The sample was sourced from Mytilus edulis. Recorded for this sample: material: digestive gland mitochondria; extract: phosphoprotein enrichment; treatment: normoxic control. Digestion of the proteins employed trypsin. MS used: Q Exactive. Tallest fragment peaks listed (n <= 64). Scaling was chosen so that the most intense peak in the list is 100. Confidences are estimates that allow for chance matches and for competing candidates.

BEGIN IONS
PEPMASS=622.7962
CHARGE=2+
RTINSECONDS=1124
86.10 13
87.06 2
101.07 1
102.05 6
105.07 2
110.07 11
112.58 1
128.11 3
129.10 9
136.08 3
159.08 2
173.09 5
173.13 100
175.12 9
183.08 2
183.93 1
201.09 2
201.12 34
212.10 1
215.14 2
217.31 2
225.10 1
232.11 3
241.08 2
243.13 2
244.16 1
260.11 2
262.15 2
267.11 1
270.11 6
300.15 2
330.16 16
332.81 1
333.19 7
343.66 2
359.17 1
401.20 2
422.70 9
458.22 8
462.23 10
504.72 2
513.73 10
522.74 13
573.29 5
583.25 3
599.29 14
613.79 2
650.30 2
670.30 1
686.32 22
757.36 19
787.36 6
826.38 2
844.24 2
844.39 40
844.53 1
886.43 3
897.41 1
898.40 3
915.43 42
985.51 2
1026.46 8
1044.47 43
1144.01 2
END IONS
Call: SIEASASHEASR [very high]
Modifications: none
Molecular formula: C49H81N17O21
Calculated mass: 1243.5793 Da
Error: -1.2 ppm
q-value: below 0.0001
Species: Mytilus edulis
Residues whose order the peaks leave open: S1-I2
Marked peaks: immonium L/I = 86.10; immonium E = 102.05; immonium H = 110.07; internal AS = 159.08; internal EA-CO = 173.09; a2 = 173.13; y1 = 175.12; internal EA-H2O = 183.08; internal EA = 201.09; b2 = 201.12; internal IE-CO = 215.14; internal SH = 225.10; internal IE = 243.13; y2 = 262.15; internal HE = 267.11; b3 = 330.16; y3 = 333.19; y6^2+ = 343.66; b4 = 401.20; y8^2+ = 422.70; y9^2+ = 458.22; y4 = 462.23; y10-H2O^2+ = 513.73; y10^2+ = 522.74; y5 = 599.29; p-H2O^2+ = 613.79; y6 = 686.32; y7 = 757.36; y8-H2O = 826.38; y8 = 844.39; y9-H2O = 897.41; y9-NH3 = 898.40; y9 = 915.43; y10-H2O = 1026.46; y10 = 1044.47